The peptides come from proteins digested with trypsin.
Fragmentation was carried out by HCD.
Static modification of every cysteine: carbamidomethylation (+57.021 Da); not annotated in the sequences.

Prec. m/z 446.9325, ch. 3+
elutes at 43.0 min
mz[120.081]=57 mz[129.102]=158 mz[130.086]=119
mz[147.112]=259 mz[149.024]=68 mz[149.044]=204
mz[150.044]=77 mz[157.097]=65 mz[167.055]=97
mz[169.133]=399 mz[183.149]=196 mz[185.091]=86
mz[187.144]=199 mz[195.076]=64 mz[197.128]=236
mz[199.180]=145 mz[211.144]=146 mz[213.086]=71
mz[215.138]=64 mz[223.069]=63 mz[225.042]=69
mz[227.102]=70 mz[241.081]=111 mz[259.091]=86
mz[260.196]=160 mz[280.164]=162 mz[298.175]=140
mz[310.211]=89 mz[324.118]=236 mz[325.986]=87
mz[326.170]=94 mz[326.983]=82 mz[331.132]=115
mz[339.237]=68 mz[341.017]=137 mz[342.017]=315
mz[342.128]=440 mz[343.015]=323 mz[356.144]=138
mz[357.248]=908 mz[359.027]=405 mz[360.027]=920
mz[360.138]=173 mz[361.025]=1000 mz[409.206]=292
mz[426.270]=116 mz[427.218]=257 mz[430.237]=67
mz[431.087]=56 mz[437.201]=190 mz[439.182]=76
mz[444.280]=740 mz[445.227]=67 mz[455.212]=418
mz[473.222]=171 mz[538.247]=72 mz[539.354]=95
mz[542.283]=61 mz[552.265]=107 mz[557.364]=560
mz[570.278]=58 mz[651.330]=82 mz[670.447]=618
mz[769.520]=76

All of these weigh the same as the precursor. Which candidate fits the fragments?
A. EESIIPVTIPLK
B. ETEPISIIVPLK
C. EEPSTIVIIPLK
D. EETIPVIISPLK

Answer: D
How many b and y ions match? 5 for A, 6 for B, 5 for C and 11 for D.

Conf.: near certain, 99%
Ion assignments:
ion	m/z
y1	147.112
y2	260.196
y3	357.248
y4	444.280
y5	557.364
y6	670.447
y7	769.520
b2	259.091
b3	360.138
b4	473.222
b5	570.278
y1-H2O	129.102
y1-NH3	130.086
y3-H2O	339.237
y4-H2O	426.270
y5-H2O	539.354
b2-H2O	241.081
b3-H2O	342.128
b4-H2O	455.212
b5-H2O	552.265
b6-H2O	651.330
a4	445.227
a5	542.283
internal-ISP-H2O	280.164
internal-ISP	298.175
internal-IPV	310.211